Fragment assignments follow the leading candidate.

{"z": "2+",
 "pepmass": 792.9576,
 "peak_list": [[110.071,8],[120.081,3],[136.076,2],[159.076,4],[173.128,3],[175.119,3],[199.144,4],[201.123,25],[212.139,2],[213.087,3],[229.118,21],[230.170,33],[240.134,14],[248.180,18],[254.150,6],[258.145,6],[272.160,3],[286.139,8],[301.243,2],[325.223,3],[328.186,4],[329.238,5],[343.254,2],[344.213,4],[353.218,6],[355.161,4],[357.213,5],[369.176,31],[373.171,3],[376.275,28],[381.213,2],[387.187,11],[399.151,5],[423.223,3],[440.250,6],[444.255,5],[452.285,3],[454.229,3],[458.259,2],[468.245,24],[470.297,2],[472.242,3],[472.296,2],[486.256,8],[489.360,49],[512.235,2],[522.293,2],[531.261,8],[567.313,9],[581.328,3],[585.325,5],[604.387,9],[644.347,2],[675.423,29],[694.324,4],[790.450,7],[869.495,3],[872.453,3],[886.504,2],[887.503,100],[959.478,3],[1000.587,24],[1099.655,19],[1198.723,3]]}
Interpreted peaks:
  376.275 y1
  489.360 y2
  604.387 y3
  675.423 y4
  790.450 y5
  887.503 y6
  444.255 y6^2+
  1000.587 y7
  1099.655 y8
  1198.723 y9
  229.118 b2
  286.139 b3
  387.187 b4
  486.256 b5
  585.325 b6
  869.495 y6-H2O
  369.176 b4-H2O
  468.245 b5-H2O
  567.313 b6-H2O
  201.123 a2
  258.145 a3
  458.259 a5
  159.076 int. GT
  199.144 int. VV
  213.087 int. PD
  254.150 int. IGT-H2O
  272.160 int. IGT
  357.213 int. GTVV
  399.151 int. PDAD
  512.235 int. PDADL
  230.170 whole tag
Peptide matches:
  DIGTVVLPDADLK(+229.16): 0.99
Modifications: a TMT 6/10/11-plex tag on K13; Elemental formula: C68[13C]4H122N15[15N]O23; Theoretical neutral mass: 1583.8973 Da; Intensity explained: 78%; Cleavages seen: 11 of 12; From protein: Cytidylate kinase (cmk, P63805); Position in protein: 127-139; Observed mass: 1583.901 Da; Residues the ladder does not order: D1-I2

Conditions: The sample was sourced from Staphylococcus aureus. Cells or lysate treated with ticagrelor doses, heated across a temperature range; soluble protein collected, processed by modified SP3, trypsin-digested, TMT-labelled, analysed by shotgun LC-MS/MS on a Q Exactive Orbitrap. Experimental condition: tmt mix: ticagrelor doses and temperatures (2D thermal proteome profiling). The protease used was trypsin. The instrument used was Q Exactive.